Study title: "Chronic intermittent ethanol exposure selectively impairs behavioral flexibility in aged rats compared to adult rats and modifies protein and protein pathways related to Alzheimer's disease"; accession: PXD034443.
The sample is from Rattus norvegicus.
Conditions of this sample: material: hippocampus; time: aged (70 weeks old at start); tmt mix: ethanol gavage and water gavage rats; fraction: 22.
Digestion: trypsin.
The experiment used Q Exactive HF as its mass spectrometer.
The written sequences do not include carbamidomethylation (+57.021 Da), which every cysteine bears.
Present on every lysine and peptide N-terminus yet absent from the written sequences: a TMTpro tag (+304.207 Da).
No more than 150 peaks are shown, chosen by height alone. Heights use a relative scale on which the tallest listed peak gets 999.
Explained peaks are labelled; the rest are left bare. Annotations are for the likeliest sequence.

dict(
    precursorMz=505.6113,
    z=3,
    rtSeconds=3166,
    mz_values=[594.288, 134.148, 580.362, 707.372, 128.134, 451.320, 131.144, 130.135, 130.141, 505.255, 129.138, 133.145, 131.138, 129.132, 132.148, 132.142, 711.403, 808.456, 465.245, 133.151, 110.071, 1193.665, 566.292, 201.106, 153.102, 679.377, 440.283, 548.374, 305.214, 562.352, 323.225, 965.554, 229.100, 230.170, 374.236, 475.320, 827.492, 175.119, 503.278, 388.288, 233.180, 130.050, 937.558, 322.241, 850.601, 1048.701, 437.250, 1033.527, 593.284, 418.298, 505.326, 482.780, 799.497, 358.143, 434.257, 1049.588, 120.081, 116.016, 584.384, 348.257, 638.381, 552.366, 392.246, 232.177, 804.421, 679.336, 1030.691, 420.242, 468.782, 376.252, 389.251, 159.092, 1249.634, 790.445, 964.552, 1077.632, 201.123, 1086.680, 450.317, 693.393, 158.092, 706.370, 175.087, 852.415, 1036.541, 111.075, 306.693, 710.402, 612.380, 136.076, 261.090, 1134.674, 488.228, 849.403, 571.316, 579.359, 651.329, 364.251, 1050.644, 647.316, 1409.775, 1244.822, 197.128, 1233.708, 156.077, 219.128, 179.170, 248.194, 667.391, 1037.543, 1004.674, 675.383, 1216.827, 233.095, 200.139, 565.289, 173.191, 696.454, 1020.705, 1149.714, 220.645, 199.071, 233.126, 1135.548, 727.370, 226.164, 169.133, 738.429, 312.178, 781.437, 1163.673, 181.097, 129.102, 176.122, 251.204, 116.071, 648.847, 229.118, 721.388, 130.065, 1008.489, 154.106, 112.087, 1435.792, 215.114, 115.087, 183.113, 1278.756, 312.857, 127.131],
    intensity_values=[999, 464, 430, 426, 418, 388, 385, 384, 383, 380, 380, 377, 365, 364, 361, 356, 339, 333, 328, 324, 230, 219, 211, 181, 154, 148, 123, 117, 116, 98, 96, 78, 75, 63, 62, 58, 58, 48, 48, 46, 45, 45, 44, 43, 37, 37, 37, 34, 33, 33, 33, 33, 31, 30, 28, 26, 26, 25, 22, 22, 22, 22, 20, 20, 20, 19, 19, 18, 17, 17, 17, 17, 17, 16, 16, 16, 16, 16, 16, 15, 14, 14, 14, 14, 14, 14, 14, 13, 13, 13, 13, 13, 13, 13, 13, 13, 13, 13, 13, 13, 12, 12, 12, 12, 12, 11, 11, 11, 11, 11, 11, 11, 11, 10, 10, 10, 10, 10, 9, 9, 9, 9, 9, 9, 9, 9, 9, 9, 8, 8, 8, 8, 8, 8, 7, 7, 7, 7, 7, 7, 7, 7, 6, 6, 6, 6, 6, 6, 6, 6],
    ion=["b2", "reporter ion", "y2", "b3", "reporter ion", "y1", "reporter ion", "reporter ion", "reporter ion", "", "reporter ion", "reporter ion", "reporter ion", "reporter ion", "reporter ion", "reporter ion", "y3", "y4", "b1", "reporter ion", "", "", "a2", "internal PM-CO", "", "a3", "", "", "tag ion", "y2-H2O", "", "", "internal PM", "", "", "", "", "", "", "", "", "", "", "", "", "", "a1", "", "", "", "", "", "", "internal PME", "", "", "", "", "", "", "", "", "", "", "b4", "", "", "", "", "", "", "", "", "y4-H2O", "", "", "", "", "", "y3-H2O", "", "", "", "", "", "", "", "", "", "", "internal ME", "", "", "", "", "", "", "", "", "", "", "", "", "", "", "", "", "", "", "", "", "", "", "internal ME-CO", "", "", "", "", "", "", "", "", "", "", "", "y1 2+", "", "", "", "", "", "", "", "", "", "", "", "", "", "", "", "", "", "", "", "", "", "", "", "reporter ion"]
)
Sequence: CELPMEK (0.99)
Molecular formula: C53[13C]14H113N11[15N]4O19S2; Precursor error: -0.6 ppm; Explained intensity: 72%; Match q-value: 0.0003; Protein match: TIAM Rac1 associated GEF 2 (Tiam2, D3ZMS5); Protein's organism: Rattus norvegicus; Order not fixed by the main ion series: none